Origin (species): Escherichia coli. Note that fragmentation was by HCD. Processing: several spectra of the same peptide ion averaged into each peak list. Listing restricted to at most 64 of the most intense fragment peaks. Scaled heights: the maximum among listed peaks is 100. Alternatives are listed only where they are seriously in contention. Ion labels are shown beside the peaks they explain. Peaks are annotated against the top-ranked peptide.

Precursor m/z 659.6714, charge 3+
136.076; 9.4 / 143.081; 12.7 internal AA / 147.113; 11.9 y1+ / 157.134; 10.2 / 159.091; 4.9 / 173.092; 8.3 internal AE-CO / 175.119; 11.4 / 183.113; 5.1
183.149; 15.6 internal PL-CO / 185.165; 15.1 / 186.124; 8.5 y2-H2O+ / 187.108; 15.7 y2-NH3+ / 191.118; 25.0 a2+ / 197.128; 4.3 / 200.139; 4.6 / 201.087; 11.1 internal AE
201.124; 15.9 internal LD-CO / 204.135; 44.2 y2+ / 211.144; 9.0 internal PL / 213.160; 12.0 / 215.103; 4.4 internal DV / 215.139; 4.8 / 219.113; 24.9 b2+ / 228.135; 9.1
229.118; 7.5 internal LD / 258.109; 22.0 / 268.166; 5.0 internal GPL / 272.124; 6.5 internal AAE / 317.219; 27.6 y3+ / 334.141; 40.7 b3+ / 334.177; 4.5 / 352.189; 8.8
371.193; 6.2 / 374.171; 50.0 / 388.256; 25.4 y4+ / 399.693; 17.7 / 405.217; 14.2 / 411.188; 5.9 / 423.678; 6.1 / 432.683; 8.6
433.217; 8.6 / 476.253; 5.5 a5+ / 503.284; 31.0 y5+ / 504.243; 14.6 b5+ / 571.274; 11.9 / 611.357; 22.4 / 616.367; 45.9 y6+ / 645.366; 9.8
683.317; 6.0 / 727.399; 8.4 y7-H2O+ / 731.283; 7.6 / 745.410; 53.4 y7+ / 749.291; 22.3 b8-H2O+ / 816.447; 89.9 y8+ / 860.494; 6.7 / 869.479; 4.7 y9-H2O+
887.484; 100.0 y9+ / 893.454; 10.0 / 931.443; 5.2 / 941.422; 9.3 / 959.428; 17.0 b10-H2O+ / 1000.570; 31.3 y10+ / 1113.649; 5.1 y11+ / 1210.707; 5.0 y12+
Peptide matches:
1. FADVAC[Dioxidation]AGPLLAAELDALGK, probability 0.99
Modified residues: dioxidation on C6 | Elemental formula: C87H141N21O29S | Monoisotopic mass: 1975.9925 Da | Intensity explained: 69% | Backbone bonds with an ion: 15 of 19 | From protein: Phosphoglycerate kinase (pgk, P0A799) | Order not fixed by the main ion series: F1-A2, V4-A5, C6-G8